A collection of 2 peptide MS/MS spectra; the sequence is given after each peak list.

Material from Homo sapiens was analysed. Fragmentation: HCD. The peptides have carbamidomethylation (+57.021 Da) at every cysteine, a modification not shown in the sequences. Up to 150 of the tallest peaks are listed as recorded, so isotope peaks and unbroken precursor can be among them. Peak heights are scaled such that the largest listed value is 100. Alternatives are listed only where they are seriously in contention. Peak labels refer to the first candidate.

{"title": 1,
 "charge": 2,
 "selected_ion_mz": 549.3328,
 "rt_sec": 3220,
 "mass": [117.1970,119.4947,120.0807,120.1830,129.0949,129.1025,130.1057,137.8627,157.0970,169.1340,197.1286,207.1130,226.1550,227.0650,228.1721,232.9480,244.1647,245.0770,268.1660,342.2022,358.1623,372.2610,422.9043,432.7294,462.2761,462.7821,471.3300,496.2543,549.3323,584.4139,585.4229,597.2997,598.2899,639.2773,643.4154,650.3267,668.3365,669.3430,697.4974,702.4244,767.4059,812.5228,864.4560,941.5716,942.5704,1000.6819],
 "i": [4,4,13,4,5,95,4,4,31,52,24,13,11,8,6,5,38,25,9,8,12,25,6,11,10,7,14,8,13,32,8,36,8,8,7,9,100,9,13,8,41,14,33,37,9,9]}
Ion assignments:
- 129.1025: a(2)
- 130.1057: a(2) iso1
- 157.0970: b(2)
- 226.1550: y(2)-H2O
- 244.1647: y(2)
- 342.2022: internal DIL
- 358.1623: internal EDI
- 372.2610: y(3)
- 462.2761: y(8)-H2O^2
- 462.7821: y(8)-H2O^2 iso1
- 471.3300: y(4)
- 549.3323: parent^2
- 584.4139: y(5)
- 585.4229: y(5) iso1
- 697.4974: y(6)
- 812.5228: y(7)
- 941.5716: y(8)
- 942.5704: y(8) iso1
Best match: GVEDILVKPK
Confidence in the match: 99%
Also possible: none in contention
Modifications: none
Calculated monoisotopic mass: 1096.6492 Da
Cleavages seen: 7 of 9
Precursor neutral mass: 1096.651 Da
Order not fixed by the main ion series: G1-V2, P9-K10

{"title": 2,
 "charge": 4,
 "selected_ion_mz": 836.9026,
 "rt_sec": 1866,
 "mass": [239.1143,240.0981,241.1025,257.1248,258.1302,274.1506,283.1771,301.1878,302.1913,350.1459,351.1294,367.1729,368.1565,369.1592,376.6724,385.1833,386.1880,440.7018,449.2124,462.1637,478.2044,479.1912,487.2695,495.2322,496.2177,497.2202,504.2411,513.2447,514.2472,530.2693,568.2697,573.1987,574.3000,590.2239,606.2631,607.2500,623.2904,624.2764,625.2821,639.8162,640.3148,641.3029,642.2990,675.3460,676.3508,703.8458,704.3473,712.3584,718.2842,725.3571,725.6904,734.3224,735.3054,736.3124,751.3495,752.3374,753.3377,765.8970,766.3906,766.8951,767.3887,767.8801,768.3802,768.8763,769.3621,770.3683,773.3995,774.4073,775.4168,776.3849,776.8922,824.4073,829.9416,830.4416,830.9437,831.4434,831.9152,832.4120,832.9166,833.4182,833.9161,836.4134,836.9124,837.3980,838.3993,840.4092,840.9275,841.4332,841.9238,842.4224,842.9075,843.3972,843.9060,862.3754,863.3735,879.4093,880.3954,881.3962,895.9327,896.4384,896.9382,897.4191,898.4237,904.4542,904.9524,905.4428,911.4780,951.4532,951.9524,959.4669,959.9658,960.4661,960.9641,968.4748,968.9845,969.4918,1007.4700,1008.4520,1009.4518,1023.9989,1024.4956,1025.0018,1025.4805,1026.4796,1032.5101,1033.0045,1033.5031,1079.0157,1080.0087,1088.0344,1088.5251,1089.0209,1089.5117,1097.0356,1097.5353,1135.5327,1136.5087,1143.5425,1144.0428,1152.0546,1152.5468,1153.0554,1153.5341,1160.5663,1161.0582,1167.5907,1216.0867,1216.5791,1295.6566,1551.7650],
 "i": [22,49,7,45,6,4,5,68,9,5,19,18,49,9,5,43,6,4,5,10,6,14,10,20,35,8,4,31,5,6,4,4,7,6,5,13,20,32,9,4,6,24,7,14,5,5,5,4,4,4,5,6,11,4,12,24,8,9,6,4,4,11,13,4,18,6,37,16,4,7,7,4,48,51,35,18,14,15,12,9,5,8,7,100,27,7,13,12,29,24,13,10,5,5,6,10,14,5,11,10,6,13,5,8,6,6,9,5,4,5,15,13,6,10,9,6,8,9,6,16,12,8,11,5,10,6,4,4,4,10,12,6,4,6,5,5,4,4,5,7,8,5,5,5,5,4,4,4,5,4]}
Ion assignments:
- 239.1143: b(2)-H2O
- 240.0981: b(2)-NH3
- 241.1025: b(2)-NH3 iso1
- 257.1248: b(2)
- 258.1302: b(2) iso1
- 283.1771: internal PGK
- 367.1729: b(3)-H2O
- 368.1565: b(3)-NH3
- 369.1592: b(3)-NH3 iso1
- 385.1833: b(3)
- 386.1880: b(3) iso1
- 495.2322: b(4)-H2O
- 496.2177: b(4)-NH3
- 497.2202: b(4)-NH3 iso1
- 513.2447: b(4)
- 514.2472: b(4) iso1
- 623.2904: b(5)-H2O
- 624.2764: b(5)-NH3
- 625.2821: b(5)-NH3 iso1
- 639.8162: y(11)-NH3^2
- 640.3148: y(11)-NH3^2 iso1
- 641.3029: b(5)
- 703.8458: y(12)-NH3^2
- 704.3473: y(12)-NH3^2 iso1
- 712.3584: y(12)^2
- 751.3495: b(6)-H2O
- 752.3374: b(6)-NH3
- 753.3377: b(6)-NH3 iso1
- 767.8801: y(13)-NH3^2
- 768.3802: y(13)-NH3^2 iso1
- 768.8763: y(13)-NH3^2 iso2
- 769.3621: b(6)
- 770.3683: b(6) iso1
- 776.3849: y(13)^2
- 776.8922: y(13)^2 iso1
- 831.9152: y(14)-NH3^2
- 832.4120: y(14)-NH3^2 iso1
- 832.9166: y(14)-NH3^2 iso2
- 833.4182: y(14)-NH3^2 iso3
- 840.4092: y(14)^2
- 879.4093: b(7)-H2O
- 880.3954: b(7)-NH3
- 881.3962: b(7)-NH3 iso1
- 895.9327: y(15)-NH3^2
- 896.4384: y(15)-NH3^2 iso1
- 896.9382: y(15)-NH3^2 iso2
- 897.4191: b(7)
- 898.4237: b(7) iso1
- 904.4542: y(15)^2
- 904.9524: y(15)^2 iso1
- 959.4669: y(16)-H2O^2
- 959.9658: y(16)-NH3^2
- 960.4661: y(16)-NH3^2 iso1
- 960.9641: y(16)-NH3^2 iso2
- 968.4748: y(16)^2
- 968.9845: y(16)^2 iso1
- 969.4918: y(16)^2 iso2
- 1007.4700: b(8)-H2O
- 1008.4520: b(8)-NH3
- 1009.4518: b(8)-NH3 iso1
- 1023.9989: y(17)-NH3^2
- 1024.4956: y(17)-NH3^2 iso1
- 1025.0018: y(17)-NH3^2 iso2
- 1025.4805: b(8)
- 1026.4796: b(8) iso1
- 1032.5101: y(17)^2
- 1033.0045: y(17)^2 iso1
- 1033.5031: y(17)^2 iso2
- 1088.0344: y(18)-NH3^2
- 1135.5327: b(9)-H2O
- 1136.5087: b(9)-NH3
- 1152.0546: y(19)-NH3^2
- 1152.5468: y(19)-NH3^2 iso1
- 1153.0554: y(19)-NH3^2 iso2
- 1153.5341: b(9)
- 1160.5663: y(19)^2
- 1161.0582: y(19)^2 iso1
- 1167.5907: y(10)
- 1216.0867: y(20)-NH3^2
- 1216.5791: y(20)-NH3^2 iso1
- 1295.6566: y(11)
- 1551.7650: y(13)
Best match: QQQQQQQQQQQQQQQQQQHVTSWPGKQ
Confidence in the match: 99%
Also possible: none in contention
Modifications: none
Calculated monoisotopic mass: 3343.5791 Da
Cleavages seen: 16 of 26
Precursor neutral mass: 3343.581 Da
Order not fixed by the main ion series: Q18-Q27